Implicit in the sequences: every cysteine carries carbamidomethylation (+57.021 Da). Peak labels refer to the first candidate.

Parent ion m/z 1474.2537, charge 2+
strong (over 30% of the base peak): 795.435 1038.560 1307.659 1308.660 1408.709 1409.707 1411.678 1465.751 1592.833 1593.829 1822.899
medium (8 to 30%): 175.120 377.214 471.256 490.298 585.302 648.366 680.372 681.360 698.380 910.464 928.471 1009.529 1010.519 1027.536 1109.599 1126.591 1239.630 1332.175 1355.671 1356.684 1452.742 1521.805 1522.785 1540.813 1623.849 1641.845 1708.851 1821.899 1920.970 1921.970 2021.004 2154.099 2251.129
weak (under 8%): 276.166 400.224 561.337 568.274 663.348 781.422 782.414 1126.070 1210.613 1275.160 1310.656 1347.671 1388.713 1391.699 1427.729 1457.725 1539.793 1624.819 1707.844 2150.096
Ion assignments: 175.12: y1 +R, 276.17: y2 +T, 377.21: y3 +T, 490.30: y4 +L, 561.34: y5 +A, 648.37: y6 +S, 795.44: y7 +F, 910.46: y8 +D, 1038.56: y9 +K, 1210.61: y11 +GD, 1307.66: y12 +P, 1408.71: y13 +T, 1521.81: y14 +I, 1592.83: y15 +A, 1707.84: y16 +D, 1821.90: y17 +N, 1920.97: y18 +V, 1010.52: y19(2+) +V, 400.22: b4, 471.26: b5 +A, 585.30: b7 +GG, 698.38: b8 +I, 928.47: b10 +TE, 1027.54: b11 +V, 1126.59: b12 +V, 1355.67: b14 +ND, 1539.79: b16 +AI, 1391.70: y13-NH3, 568.27: b7-NH3, 680.37: b8-H2O, 681.36: b8-NH3, 781.42: b9-H2O, 782.41: b9-NH3, 1009.53: b11-H2O, 1109.60: b12-NH3, 1409.71: b15-NH3, 1522.79: b16-NH3, 1623.85: b17-NH3, 2021.00: b21-NH3, 1465.75: parent-NH3(2+), 1308.66: y12 isotope, 1356.68: b14 isotope, 1593.83: y15 isotope, 1822.90: y17 isotope, 1921.97: y18 isotope
Top hit: ATLNAGGITEVVNDAITPGDKDFSALTTR 0.99
Mods: none
Chemical formula: C126H207N35O46
Calculated monoisotopic mass: 2946.4934 Da
Precursor mass error: -0.2 ppm
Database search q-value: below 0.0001
Measured neutral mass: 2946.493 Da

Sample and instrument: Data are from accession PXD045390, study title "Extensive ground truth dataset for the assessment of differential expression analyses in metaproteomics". Digestion enzyme: trypsin. MS instrument: Orbitrap Exploris 480 | fragmentation: HCD.